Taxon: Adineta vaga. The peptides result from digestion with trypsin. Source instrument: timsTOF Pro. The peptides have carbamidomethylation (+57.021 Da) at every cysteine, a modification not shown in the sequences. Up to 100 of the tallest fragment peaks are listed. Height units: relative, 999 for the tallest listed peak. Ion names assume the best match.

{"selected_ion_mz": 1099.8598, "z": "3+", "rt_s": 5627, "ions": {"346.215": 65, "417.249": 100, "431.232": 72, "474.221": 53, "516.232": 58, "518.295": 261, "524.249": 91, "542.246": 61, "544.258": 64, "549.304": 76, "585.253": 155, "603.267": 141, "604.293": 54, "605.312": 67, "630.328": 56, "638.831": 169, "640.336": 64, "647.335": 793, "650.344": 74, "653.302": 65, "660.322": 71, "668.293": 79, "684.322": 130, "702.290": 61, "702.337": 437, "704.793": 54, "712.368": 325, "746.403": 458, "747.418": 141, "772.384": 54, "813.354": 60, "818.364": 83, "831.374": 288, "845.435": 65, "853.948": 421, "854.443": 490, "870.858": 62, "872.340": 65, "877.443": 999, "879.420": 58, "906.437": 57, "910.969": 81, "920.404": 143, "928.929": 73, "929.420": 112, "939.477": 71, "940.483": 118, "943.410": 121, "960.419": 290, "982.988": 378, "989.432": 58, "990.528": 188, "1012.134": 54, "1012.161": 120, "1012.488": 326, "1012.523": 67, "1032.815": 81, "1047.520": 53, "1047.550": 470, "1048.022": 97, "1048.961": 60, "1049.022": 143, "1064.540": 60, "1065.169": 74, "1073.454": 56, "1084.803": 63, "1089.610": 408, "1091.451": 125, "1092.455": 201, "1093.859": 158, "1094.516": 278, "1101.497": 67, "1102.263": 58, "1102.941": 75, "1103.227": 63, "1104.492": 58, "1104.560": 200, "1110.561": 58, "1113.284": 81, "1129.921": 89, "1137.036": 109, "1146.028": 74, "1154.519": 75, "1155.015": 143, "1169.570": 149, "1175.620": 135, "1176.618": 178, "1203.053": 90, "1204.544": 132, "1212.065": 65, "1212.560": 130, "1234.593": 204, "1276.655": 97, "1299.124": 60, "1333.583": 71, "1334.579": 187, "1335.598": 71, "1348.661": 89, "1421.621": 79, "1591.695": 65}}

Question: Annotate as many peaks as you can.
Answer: y3 = 346.22, y4 = 417.25, P(+15.99)AVF internal = 431.23, b5 = 474.22, y5 = 518.30, b6-18 = 585.25, b6 = 603.27, y12-17^2 = 630.33, y12^2 = 638.83, y6 = 647.34, b7-18 = 684.32, b7 = 702.34, y13^2 = 712.37, y7 = 746.40, b8-18 = 813.35, b8 = 831.37, y16-17^2 = 845.44, y16^2 = 853.95, y16^2 isotope = 854.44, y8 = 877.44, y17^2 = 910.97, y18^2 = 939.48, b9 = 960.42, y19^2 = 982.99, y9 = 990.53, y20^2 = 1047.52, y10 = 1047.55, y20^2 isotope = 1048.02, b10-18 = 1073.45, b10 = 1091.45, precursor-18^3 = 1093.86, y22^2 = 1169.57, y11 = 1175.62, y11 isotope = 1176.62, b11 = 1204.54, y12 = 1276.66, b12 = 1333.58, b15 = 1591.70

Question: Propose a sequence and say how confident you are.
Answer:
#1 SVTEGEVEEMLESGNP(+15.99)AVFTQGIMVETAQAK: 0.99

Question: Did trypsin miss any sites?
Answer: No site was missed.